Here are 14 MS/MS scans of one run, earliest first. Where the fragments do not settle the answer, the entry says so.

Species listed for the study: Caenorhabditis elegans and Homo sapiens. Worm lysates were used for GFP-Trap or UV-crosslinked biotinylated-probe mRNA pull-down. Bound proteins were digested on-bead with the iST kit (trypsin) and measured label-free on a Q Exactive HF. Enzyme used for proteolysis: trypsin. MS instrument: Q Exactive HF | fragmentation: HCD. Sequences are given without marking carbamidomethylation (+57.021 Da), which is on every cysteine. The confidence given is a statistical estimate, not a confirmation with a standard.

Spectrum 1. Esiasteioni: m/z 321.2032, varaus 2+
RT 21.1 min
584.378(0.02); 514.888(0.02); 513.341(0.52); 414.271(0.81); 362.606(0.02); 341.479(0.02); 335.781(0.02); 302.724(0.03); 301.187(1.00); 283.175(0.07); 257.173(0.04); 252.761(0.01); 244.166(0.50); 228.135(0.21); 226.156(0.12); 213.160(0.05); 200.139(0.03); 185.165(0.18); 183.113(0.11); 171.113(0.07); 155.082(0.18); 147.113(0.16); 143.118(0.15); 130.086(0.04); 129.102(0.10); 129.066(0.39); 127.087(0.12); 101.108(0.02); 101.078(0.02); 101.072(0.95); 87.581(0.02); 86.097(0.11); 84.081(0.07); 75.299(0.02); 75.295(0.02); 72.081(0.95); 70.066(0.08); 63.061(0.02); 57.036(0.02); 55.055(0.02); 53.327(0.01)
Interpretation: GAVLGPK (95%)
PTMs: none | Precursor mass error: +1.6 ppm | Backbone bonds with an ion: 6 of 6 | Residues whose order the peaks leave open: none
Assigned peaks:
imm P	70.066
imm V	72.081
imm K-17	84.081
imm L/I	86.097
a2	101.072
imm K	101.108
int(GP-28)	127.087
b2	129.066
y1-18	129.102
y1-17	130.086
int(AV-28)	143.118
y1	147.113
int(GP)	155.082
int(AV)	171.113
int(VL-28)	185.165
a3	200.139
int(VL)	213.160
y2-18	226.156
b3	228.135
y2	244.166
y5^2	257.173
y3-18	283.175
y3	301.187
y4	414.271
y5	513.341
y6	584.378

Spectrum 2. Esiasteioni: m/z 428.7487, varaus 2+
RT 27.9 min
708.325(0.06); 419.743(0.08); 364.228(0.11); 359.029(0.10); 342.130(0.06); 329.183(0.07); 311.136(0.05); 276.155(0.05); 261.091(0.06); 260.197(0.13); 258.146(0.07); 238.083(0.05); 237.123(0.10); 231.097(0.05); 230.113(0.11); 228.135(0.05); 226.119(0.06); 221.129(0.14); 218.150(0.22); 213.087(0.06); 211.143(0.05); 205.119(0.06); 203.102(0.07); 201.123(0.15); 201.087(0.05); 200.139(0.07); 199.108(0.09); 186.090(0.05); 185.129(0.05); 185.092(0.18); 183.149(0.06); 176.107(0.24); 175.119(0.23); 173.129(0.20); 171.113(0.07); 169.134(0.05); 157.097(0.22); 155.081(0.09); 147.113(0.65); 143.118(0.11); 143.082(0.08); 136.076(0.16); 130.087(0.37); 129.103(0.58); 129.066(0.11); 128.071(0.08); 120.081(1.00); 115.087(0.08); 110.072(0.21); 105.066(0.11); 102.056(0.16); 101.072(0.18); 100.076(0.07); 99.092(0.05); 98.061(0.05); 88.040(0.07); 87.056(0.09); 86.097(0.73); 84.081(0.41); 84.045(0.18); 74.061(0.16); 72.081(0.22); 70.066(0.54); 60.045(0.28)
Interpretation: none found

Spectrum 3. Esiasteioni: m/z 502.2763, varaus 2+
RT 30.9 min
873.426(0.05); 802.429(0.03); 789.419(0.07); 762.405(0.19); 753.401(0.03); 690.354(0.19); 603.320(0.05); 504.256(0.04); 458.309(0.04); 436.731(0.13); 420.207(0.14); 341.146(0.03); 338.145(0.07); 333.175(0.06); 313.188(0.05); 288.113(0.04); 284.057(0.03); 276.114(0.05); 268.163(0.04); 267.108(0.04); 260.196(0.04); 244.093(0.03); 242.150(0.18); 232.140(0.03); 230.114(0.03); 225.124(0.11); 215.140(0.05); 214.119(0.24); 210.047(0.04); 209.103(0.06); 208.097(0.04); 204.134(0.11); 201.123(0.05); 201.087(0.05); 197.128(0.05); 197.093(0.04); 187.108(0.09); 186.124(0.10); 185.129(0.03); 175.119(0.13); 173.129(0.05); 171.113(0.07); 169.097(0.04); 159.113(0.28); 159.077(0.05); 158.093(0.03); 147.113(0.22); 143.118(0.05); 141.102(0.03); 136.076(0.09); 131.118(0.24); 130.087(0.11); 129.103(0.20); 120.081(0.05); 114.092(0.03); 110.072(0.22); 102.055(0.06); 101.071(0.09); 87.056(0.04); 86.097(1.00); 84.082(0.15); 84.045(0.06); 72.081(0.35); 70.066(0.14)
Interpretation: IQAGTISEGK (99%)
PTMs: none | Precursor mass error: +3.5 ppm | Backbone bonds with an ion: 6 of 9 | Residues whose order the peaks leave open: I1-Q2, G4-I6
Assigned peaks:
imm E-18	84.045
imm K-17	84.082
imm L/I	86.097
imm Q	101.071
imm E	102.055
y1-18	129.103
y1-17	130.087
y1	147.113
y2-18	186.124
y2-17	187.108
y2	204.134
b2-17	225.124
int(AGT)	230.114
b2	242.150
b3	313.188
y3	333.175
y4	420.207
y9-18^2	436.731
y8	762.405
y9-17	873.426

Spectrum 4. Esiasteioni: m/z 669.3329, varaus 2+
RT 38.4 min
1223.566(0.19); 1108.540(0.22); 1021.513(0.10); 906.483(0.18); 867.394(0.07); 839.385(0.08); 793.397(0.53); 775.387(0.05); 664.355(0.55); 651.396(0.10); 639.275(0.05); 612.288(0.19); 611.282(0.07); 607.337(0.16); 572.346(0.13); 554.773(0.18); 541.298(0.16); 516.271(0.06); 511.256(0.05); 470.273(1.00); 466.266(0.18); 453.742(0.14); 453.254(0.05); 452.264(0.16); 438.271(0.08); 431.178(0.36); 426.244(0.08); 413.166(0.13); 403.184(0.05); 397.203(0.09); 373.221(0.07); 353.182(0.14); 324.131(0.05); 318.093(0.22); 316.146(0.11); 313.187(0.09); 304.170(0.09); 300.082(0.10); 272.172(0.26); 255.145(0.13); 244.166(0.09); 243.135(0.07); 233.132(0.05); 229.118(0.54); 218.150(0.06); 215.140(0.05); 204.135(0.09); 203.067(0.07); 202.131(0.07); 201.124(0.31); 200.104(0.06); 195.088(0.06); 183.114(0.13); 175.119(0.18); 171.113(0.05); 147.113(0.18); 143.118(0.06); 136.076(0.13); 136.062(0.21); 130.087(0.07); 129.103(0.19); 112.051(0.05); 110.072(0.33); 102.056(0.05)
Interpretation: unassigned

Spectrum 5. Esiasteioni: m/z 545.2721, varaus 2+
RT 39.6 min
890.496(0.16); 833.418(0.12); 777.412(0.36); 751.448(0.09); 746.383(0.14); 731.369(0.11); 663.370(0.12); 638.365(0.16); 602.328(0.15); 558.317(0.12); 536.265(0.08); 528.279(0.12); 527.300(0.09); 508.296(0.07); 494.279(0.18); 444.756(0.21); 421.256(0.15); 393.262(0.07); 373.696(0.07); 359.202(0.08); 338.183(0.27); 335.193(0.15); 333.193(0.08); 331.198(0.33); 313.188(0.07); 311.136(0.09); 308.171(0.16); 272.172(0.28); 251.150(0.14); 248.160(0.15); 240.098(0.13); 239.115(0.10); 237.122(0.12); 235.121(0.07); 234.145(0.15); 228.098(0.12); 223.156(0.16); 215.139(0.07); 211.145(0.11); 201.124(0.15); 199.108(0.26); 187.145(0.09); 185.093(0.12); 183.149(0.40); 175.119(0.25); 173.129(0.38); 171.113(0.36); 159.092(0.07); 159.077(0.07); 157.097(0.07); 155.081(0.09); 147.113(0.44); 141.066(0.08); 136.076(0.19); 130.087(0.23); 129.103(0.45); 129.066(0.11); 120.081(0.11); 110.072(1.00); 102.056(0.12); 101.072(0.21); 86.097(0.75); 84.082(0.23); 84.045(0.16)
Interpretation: QQSPTFEPR (70%) or something else (30%)
Assigned peaks:
imm E-18	84.045
a1	101.072
imm E	102.056
imm F	120.081
y1	175.119
b2-18	239.115
b2-17	240.098
y2	272.172
y6^2	373.696
precursor-18^2	536.265
y6	746.383
y7	833.418

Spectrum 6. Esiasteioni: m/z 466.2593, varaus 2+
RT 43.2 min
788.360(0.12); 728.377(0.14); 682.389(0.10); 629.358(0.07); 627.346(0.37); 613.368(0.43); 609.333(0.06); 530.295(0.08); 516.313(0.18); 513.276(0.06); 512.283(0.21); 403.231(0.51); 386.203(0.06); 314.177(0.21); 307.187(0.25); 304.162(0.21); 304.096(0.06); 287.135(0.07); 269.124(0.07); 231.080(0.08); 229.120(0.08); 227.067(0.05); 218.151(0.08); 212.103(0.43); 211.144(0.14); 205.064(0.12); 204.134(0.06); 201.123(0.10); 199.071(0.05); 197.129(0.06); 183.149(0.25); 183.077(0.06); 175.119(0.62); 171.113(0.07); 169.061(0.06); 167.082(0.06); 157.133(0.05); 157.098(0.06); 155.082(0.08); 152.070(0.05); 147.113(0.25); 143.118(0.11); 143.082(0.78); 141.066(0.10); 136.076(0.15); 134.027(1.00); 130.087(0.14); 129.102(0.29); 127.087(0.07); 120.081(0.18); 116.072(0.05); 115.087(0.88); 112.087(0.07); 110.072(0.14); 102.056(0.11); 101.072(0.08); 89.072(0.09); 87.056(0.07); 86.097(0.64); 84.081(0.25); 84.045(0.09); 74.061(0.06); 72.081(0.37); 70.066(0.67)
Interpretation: TVIDALDGK (45%) or something else (55%)
Assigned peaks:
imm V	72.081
a1	74.061
imm K-17	84.081
imm L/I	86.097
y1-18	129.102
y1-17	130.087
y1	147.113
b2	201.123
y2	204.134
b7	728.377

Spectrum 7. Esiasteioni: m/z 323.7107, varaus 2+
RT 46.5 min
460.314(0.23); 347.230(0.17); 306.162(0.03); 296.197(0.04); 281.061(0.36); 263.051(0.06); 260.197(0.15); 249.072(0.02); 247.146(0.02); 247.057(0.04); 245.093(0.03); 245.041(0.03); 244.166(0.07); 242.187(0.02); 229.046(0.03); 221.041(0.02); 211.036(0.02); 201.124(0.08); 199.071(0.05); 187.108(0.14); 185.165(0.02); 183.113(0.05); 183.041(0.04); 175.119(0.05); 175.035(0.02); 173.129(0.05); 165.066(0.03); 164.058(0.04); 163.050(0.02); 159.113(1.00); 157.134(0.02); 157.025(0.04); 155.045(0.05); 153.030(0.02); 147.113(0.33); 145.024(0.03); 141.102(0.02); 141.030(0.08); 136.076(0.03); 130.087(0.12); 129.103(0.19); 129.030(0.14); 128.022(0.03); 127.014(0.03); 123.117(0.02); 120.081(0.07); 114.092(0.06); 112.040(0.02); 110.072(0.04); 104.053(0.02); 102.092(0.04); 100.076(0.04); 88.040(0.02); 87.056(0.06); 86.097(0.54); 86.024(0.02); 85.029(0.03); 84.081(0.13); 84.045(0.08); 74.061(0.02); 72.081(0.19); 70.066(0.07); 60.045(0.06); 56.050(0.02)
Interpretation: unknown

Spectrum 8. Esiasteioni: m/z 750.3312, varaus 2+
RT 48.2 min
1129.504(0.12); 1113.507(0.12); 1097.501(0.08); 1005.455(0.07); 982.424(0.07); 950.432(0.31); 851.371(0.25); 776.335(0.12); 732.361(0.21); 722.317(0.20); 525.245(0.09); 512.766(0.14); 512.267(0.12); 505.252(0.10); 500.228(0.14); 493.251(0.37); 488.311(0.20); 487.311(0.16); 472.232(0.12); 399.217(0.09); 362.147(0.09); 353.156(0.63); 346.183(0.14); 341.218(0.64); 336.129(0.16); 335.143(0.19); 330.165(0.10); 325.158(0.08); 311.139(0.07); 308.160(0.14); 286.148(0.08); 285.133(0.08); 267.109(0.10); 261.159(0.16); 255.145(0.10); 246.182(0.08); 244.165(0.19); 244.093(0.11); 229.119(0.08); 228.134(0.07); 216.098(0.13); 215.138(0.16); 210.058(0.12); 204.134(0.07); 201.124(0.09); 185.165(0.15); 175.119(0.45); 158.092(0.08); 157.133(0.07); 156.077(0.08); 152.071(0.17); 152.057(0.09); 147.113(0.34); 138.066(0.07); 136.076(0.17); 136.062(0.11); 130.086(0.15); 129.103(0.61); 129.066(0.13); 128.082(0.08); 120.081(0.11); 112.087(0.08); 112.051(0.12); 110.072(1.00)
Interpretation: unidentified

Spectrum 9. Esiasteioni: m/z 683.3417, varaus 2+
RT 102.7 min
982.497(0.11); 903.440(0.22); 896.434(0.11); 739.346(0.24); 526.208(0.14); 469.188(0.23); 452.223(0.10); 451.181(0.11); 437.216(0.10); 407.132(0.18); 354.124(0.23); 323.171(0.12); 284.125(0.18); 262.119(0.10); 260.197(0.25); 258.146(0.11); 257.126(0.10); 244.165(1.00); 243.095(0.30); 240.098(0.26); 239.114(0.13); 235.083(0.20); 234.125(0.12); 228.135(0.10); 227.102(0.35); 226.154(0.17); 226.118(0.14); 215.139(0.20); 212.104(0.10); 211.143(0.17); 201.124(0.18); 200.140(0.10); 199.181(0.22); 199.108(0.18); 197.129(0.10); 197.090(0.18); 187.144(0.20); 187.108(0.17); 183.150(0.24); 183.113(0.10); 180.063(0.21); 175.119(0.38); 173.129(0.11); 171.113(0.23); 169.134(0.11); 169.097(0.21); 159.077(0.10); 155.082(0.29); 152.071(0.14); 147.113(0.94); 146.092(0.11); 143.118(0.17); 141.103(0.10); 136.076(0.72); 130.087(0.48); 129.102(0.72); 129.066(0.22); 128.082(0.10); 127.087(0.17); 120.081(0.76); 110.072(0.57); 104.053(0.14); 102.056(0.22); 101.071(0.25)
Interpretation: unassigned

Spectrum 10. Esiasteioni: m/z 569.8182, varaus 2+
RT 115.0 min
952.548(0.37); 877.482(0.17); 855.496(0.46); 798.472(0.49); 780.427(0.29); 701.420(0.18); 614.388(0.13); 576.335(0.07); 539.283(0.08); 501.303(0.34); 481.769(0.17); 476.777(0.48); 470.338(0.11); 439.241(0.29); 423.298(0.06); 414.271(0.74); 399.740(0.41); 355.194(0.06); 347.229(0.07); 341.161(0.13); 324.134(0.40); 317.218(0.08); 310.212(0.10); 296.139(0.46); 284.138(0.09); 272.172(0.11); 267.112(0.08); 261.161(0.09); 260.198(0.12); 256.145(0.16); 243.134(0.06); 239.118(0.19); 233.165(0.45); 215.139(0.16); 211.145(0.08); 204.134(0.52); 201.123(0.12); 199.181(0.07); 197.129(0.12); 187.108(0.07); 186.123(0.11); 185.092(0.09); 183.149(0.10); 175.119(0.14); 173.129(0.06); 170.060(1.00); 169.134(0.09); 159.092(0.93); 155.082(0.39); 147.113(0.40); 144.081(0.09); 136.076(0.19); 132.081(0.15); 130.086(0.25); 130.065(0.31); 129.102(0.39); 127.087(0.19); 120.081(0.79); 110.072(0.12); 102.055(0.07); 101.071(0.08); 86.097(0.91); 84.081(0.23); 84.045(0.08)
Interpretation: WPGPSLSPLGK (99%)
PTMs: none | Precursor mass error: +3.2 ppm | Backbone bonds with an ion: 10 of 10 | Residues whose order the peaks leave open: none
Assigned peaks:
imm K-17	84.081
imm L/I	86.097
int(PG-28)	127.087
y1-18	129.102
y1-17	130.086
y1	147.113
int(PG)	155.082
imm W	159.092
int(SL-28)	173.129
int(PL-28)	183.149
int(PS)	185.092
y2-18	186.123
y2-17	187.108
int(SL)	201.123
y2	204.134
int(PL)	211.145
a2	256.145
b2	284.138
y3	317.218
b3	341.161
y8^2	399.740
y4	414.271
y10^2	476.777
y5	501.303
int(PGPSLS)	539.283
y6	614.388
y7	701.420
y8	798.472
y9	855.496
y10	952.548

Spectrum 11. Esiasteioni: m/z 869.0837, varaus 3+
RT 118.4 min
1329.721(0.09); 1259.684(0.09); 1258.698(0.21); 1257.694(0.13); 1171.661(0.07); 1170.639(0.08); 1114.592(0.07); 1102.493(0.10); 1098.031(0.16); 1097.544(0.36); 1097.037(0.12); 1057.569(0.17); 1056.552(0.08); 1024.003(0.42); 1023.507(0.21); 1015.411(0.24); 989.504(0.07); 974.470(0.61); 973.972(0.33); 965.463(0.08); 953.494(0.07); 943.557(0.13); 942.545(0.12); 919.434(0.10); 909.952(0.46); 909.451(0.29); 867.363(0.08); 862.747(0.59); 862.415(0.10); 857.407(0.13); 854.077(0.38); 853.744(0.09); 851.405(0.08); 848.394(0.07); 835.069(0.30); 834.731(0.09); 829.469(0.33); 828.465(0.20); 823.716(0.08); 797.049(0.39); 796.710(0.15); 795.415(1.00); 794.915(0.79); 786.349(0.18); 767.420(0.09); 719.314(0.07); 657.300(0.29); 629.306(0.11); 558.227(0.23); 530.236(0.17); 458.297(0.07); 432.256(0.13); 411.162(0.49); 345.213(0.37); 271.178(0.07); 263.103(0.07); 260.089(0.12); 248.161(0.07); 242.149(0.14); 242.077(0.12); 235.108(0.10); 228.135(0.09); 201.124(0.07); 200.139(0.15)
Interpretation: not identified

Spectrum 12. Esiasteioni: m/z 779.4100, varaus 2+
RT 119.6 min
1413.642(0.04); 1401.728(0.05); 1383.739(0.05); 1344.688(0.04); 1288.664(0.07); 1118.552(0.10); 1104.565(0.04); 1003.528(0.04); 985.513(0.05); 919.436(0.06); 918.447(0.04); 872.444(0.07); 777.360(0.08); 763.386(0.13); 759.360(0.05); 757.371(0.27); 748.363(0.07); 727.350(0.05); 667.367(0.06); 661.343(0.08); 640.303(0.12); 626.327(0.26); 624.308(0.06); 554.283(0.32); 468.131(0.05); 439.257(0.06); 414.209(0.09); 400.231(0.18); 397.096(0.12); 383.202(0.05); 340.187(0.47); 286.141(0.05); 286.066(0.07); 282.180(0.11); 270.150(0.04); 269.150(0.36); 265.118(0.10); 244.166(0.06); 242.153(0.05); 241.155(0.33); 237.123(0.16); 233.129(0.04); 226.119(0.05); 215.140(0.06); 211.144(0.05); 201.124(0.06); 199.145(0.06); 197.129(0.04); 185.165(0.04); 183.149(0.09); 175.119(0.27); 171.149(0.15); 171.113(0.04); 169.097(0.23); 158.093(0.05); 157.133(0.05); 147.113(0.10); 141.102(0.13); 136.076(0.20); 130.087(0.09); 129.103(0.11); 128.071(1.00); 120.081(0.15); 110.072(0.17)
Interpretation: none found

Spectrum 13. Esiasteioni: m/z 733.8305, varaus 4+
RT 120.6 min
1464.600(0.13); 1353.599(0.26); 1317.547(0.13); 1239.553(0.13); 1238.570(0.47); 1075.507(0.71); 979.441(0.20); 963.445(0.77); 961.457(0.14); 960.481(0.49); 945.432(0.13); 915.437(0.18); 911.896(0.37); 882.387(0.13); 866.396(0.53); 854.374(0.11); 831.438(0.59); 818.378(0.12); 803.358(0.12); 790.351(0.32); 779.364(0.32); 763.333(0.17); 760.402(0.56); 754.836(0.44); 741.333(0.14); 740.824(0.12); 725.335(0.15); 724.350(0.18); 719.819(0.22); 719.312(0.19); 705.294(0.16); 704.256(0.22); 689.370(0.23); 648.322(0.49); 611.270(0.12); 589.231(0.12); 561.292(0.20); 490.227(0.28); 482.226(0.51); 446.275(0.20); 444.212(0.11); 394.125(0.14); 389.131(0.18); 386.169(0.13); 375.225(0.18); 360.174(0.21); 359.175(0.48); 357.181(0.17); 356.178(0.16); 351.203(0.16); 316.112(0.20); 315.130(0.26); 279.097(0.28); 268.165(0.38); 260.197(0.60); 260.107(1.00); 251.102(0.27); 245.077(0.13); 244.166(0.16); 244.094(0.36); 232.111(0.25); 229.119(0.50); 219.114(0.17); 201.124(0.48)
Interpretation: no peptide assigned

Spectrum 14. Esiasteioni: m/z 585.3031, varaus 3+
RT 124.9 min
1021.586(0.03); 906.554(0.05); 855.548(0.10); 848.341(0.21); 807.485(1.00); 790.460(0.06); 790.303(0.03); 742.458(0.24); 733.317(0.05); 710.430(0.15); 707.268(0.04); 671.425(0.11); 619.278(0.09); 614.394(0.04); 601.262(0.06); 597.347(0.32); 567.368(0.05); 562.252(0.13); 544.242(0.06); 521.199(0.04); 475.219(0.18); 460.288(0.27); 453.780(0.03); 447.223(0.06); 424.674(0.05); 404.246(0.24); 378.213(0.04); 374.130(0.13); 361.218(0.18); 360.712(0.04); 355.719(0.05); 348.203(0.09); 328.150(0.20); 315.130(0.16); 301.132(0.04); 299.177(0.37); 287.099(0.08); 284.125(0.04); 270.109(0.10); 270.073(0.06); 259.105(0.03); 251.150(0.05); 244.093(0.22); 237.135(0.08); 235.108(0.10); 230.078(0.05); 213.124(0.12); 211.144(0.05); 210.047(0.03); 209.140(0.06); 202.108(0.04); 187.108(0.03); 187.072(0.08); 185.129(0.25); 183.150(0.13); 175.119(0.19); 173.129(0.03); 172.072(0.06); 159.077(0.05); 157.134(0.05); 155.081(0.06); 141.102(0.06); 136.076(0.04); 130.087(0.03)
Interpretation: unknown